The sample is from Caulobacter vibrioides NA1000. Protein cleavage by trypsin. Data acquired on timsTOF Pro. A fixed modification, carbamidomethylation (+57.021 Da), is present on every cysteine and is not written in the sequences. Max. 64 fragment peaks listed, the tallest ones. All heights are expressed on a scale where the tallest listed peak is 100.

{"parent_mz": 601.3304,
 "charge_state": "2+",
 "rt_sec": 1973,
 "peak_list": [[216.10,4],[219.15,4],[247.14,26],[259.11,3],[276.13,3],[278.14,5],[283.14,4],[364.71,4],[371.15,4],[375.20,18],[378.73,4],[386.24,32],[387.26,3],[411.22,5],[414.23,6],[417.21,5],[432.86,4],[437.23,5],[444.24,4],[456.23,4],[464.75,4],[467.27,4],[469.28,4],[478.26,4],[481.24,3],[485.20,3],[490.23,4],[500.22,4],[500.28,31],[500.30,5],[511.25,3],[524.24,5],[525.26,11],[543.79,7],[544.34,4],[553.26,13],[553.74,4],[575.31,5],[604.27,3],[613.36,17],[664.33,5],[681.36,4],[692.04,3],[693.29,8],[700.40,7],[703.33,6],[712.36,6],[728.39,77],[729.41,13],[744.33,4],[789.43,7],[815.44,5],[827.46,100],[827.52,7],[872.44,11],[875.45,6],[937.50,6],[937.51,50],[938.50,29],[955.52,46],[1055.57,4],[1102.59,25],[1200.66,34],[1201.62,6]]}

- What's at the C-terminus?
  The residue is lysine (K).

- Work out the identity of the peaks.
  386.24 (y4), 500.28 (y5), 613.36 (y6), 728.39 (y7), 364.71 (y7²⁺), 827.46 (y8), 414.23 (y8²⁺), 955.52 (y9), 478.26 (y9²⁺), 1102.59 (y10), 247.14 (b2), 375.20 (b3), 937.51 (y9-H2O), 938.50 (y9-NH3), 219.15 (a2), 276.13 (int(FQ)), 283.14 (int(NPA)), 490.23 (int(FQVD))

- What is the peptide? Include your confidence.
  VFQVDINPAAK (prob. 0.99)

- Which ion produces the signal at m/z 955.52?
  m/z 955.52 = y9; the last 9 residues (QVDINPAAK), charge 1+.

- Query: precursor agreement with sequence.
  Calc. m/z 601.3324, error -3.3 ppm.

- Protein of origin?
  Serine acetyltransferase (CCNA_02734, A0A0H3CBB9), residues 157 to 167.